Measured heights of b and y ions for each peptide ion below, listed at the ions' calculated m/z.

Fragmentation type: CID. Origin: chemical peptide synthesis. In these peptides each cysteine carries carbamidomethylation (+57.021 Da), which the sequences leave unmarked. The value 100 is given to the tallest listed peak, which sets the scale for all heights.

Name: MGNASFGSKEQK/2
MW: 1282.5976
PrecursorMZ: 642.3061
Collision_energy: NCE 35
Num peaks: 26
275.17 19 y_2
303.11 25 b_3
374.15 18 b_4
404.21 12 y_3
440.70 1 b_9^2
455.74 4 y_8^2
461.18 9 b_5
491.25 12 y_9^2
505.22 6 b_10^2
532.31 14 y_4
548.28 38 y_10^2
569.25 9 b_11^2
576.79 32 y_11^2
608.25 9 b_6
619.34 23 y_5
665.27 2 b_7
676.36 83 y_6
752.30 3 b_8
823.43 77 y_7
880.40 12 b_9
910.46 100 y_8
981.50 24 y_9
1009.44 52 b_10
1095.54 3 y_10
1137.50 29 b_11
1152.56 5 y_11

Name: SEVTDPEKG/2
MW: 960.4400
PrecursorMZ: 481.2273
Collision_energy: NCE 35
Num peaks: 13
204.13 4 y_2
217.08 66 b_2
316.15 27 b_3
373.19 9 y_7^2
417.20 14 b_4
430.23 37 y_4
437.71 2 y_8^2
443.71 12 b_8^2
532.22 26 b_5
545.26 19 y_5
646.30 60 y_6
745.37 100 y_7
758.32 18 b_7

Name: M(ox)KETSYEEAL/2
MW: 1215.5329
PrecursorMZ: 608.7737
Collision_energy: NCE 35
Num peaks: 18
203.14 6 y_2
276.14 2 b_2
332.18 3 y_3
405.18 3 b_3
443.19 6 b_7^2
461.22 6 y_4
506.23 8 b_4
507.71 31 b_8^2
543.23 100 b_9^2
593.26 5 b_5
624.29 3 y_5
711.32 4 y_6
756.32 10 b_6
812.37 2 y_7
885.37 11 b_7
941.41 2 y_8
1014.41 17 b_8
1085.45 8 b_9

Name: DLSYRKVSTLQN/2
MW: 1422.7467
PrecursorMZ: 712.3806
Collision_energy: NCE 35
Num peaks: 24
229.12 3 b_2
261.12 6 y_2
316.15 3 b_3
374.20 5 y_3
431.74 2 b_7^2
473.28 5 y_8^2
475.25 5 y_4
554.81 6 y_9^2
562.28 9 y_5
582.32 6 b_10^2
598.33 20 y_10^2
635.31 11 b_5
646.35 38 b_11^2
654.87 100 y_11^2
661.35 9 y_6
763.41 20 b_6
789.45 6 y_7
862.48 47 b_7
945.55 5 y_8
949.51 11 b_8
1050.56 8 b_9
1108.61 3 y_9
1163.64 30 b_10
1195.64 3 y_10

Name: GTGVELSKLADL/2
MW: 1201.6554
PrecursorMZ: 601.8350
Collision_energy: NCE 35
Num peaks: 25
216.10 1 b_3
247.13 35 y_2
315.17 15 b_4
318.17 5 y_3
386.71 2 b_8^2
431.25 17 y_4
443.26 8 b_9^2
444.21 12 b_5
478.77 9 b_10^2
494.29 8 y_9^2
522.80 10 y_10^2
536.29 100 b_11^2
557.29 45 b_6
559.34 26 y_5
573.32 59 y_11^2
644.33 9 b_7
646.38 39 y_6
759.46 33 y_7
772.42 37 b_8
885.50 33 b_9
888.50 54 y_8
956.54 90 b_10
987.57 2 y_9
1044.59 8 y_10
1071.57 11 b_11

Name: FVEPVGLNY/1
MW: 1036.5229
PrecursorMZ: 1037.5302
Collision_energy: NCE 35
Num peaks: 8
376.19 1 b_3
466.23 2 y_4
572.31 7 b_5
629.33 5 b_6
662.35 100 y_6
742.41 41 b_7
791.39 19 y_7
856.46 19 b_8

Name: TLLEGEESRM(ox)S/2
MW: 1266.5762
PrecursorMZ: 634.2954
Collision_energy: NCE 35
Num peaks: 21
215.14 20 b_2
253.09 8 y_2
328.22 15 b_3
409.19 14 y_3
457.27 22 b_4
470.69 2 y_8^2
496.22 33 y_4
508.26 10 b_9^2
514.29 3 b_5
527.23 100 y_9^2
581.77 61 b_10^2
583.77 5 y_10^2
625.26 38 y_5
643.33 4 b_6
754.30 22 y_6
772.37 13 b_7
811.33 85 y_7
859.40 7 b_8
940.37 54 y_8
1015.51 28 b_9
1053.45 42 y_9

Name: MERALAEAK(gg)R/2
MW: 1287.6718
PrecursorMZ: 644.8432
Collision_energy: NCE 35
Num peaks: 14
261.09 5 b_2
401.23 2 y_6^2
417.26 22 y_2
488.29 52 y_3
514.80 100 y_8^2
557.79 7 b_9^2
579.32 11 y_9^2
601.31 10 b_5
617.34 15 y_4
672.35 9 b_6
688.37 26 y_5
801.46 68 y_6
872.49 47 y_7
1114.57 22 b_9